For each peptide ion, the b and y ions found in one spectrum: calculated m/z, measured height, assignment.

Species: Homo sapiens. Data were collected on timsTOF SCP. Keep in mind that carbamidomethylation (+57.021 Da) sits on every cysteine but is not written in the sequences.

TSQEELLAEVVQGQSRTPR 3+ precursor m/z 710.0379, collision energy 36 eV
720.900[100] = y13++
664.357[64] = y12++
628.839[57] = y11++
906.484[48] = y16++
564.318[43] = y10++
272.172[40] = y2
777.442[40] = y14++
841.963[39] = y15++
970.513[33] = y17++
446.188[32] = b4
401.220[28] = y7++
801.399[28] = b7
688.315[27] = b6
928.971[24] = b17++
1001.479[22] = b9
317.146[22] = b3
514.783[20] = y9++
977.497[19] = b18++
801.433[17] = y7
616.353[9] = y5
929.491[9] = y8
1028.560[6] = y9
373.219[5] = y3
575.231[5] = b5
872.436[5] = b8

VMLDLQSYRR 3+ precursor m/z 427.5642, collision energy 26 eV
469.246[100] = y7++
591.308[72] = y9++
709.374[63] = y5
411.733[53] = y6++
525.788[50] = y8++
494.283[48] = y3
581.315[34] = y4
291.161[29] = y4++
231.116[24] = b2
822.458[21] = y6
937.485[21] = y7

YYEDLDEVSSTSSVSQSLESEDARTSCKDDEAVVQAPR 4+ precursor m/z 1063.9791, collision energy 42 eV
740.441[100] = y7
471.267[91] = y4
959.458[89] = y17++
570.336[76] = y5
799.314[71] = b6
327.134[66] = b2
684.288[62] = b5
571.203[55] = b4
669.404[55] = y6
928.357[54] = b7
456.177[51] = b3
1027.426[39] = b8
1339.620[38] = y24++
614.320[32] = y11++
869.484[26] = y8
1114.458[14] = b9

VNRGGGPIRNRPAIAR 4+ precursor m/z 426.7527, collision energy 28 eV
527.330[100] = y5
427.241[89] = b4
399.241[77] = y7++
430.277[65] = y4
541.284[53] = b6
637.863[45] = b12++
342.219[41] = y6++
639.381[40] = y12++
264.169[40] = y5++
319.672[36] = b7++
246.156[32] = y2
271.146[31] = b6++
484.263[30] = b5
454.265[29] = b9++
667.892[24] = y13++
359.240[23] = y3
582.360[20] = y10++
370.220[12] = b3

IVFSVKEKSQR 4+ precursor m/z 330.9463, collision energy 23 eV
481.275[100] = y8++
388.225[97] = y6++
647.347[69] = y5
554.809[67] = y9++
390.210[51] = y3
775.442[45] = y6
518.305[44] = y4
874.510[44] = y7

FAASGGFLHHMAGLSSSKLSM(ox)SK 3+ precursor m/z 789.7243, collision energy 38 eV
740.368[100] = y14++
1075.030[88] = y21++
290.150[77] = b3
742.859[76] = b15++
377.182[69] = b4
581.296[67] = y5
808.898[66] = y15++
938.974[64] = y17++
967.485[62] = y18++
219.113[57] = b2
865.440[54] = y16++
888.436[54] = b9
1110.549[52] = y22++
642.801[50] = b13++
381.180[46] = y3
883.455[45] = y8
434.203[41] = b5
1067.514[41] = b21++
751.377[34] = b8
468.212[31] = y4
491.225[21] = b6
970.487[10] = y9
485.747[9] = y9++
1025.495[9] = b10

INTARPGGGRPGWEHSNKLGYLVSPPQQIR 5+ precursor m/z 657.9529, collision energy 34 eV
369.716[100] = y6++
641.373[77] = y5
416.262[55] = y3
490.773[55] = b10++
228.134[50] = b2
793.900[49] = b15++
556.320[46] = b5
894.438[44] = b17++
544.320[43] = y4
749.941[42] = y13++
725.371[41] = b14++
329.182[38] = b3
321.190[37] = y5++
413.233[36] = y7++
825.458[27] = y7
1043.538[23] = b20++
924.526[21] = y8
738.426[20] = y6
400.219[19] = b4

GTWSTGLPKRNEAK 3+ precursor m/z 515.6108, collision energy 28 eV
421.746[100] = y7++
600.838[85] = y11++
557.322[82] = y10++
693.878[68] = y12++
506.799[49] = y9++
478.288[45] = y8++
842.484[44] = y7
432.188[42] = b4
617.337[37] = y5
955.568[34] = y8
1012.590[27] = y9
1113.637[27] = y10
218.150[26] = y2
461.235[25] = y4
745.432[25] = y6
590.257[23] = b6
347.193[16] = y3
1200.670[14] = y11

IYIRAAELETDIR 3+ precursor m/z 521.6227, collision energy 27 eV
288.203[100] = y2
409.232[72] = b7++
438.227[67] = y7++
725.388[50] = y12++
403.230[50] = y3
587.315[49] = y10++
504.278[48] = y4
633.320[48] = y5
930.541[40] = b8
817.457[34] = b7
643.857[32] = y11++
546.340[32] = b4
746.404[27] = y6
277.155[25] = b2
617.377[25] = b5
688.414[7] = b6

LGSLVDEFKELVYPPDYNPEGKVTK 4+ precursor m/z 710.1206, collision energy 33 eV
672.843[100] = y12++
616.332[50] = b11++
258.145[48] = b3
624.317[45] = y11++
518.277[37] = y9++
754.375[36] = y13++
470.297[35] = b5
989.020[32] = y17++
1035.547[32] = y9
795.924[30] = b14++
532.345[28] = y5
860.451[28] = y15++
559.790[24] = b10++
1150.574[23] = y10
371.229[20] = b4
872.484[18] = y8
861.435[11] = b8
758.441[10] = y7
661.388[5] = y6
1330.725[5] = b12

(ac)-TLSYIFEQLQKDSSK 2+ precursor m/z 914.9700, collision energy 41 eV
507.245[100] = b4
344.182[50] = b3
147.113[48] = y1
1137.583[19] = b9
564.299[19] = y5

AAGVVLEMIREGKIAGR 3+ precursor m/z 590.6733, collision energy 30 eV
686.890[100] = y12++
814.469[84] = y15++
736.424[74] = y13++
299.171[58] = b4
565.827[51] = y10++
630.348[45] = y11++
500.307[35] = y9++
785.958[28] = y14++
443.764[27] = y8++
416.262[26] = y4
849.988[25] = y16++
398.240[24] = b5
544.357[20] = y5
601.378[19] = y6
730.421[17] = y7